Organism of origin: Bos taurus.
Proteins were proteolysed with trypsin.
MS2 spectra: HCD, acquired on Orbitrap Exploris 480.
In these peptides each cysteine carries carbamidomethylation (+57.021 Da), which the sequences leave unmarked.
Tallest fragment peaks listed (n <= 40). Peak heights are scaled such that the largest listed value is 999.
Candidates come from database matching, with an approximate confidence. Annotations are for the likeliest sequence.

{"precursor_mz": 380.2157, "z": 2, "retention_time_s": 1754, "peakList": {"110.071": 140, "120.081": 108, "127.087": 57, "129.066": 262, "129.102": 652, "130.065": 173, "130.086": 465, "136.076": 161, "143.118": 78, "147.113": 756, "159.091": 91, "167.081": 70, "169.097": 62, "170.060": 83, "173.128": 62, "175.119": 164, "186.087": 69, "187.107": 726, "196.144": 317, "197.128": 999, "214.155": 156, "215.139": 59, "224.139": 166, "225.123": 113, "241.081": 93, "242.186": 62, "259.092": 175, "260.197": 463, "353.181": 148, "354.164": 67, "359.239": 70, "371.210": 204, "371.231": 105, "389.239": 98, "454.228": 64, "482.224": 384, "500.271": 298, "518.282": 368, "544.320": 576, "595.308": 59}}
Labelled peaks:
y1: 147.11
y2: 260.20
b2: 129.07
y1-H2O: 129.10
y1-NH3: 130.09
y2-H2O: 242.19
b5-H2O: 482.22
b6-H2O: 595.31
precursor-H2O^2: 371.21
Putative IDs:
* AGEELLK (about even, 50%)
* AGLELEK (less likely, 5%)
* something else (about even, 45%)
The fragments do not clearly separate these candidates.